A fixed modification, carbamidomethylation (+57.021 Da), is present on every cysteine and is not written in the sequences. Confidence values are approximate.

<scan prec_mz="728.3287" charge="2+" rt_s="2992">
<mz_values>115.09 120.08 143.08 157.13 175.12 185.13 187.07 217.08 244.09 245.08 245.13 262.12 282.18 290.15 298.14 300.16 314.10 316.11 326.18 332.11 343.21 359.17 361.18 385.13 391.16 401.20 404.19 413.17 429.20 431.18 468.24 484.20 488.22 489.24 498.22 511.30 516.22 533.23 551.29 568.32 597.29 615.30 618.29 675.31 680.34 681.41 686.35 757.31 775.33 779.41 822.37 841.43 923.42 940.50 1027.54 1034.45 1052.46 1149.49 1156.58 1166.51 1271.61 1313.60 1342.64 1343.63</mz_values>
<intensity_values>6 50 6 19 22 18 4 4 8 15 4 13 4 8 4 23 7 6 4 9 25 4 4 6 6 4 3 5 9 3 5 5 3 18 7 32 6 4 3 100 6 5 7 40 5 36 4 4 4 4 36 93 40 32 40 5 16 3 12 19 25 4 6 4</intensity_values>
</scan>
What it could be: no peptide assigned
Neutral mass: 1454.643 Da

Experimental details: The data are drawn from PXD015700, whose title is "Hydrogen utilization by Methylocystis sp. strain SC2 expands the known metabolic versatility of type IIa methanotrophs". The sample was prepared from Methylocystis hydrogenophila. Experimental condition: strain: SC2; material: cells. Proteins were digested with trypsin. The experiment used Q Exactive as its mass spectrometer.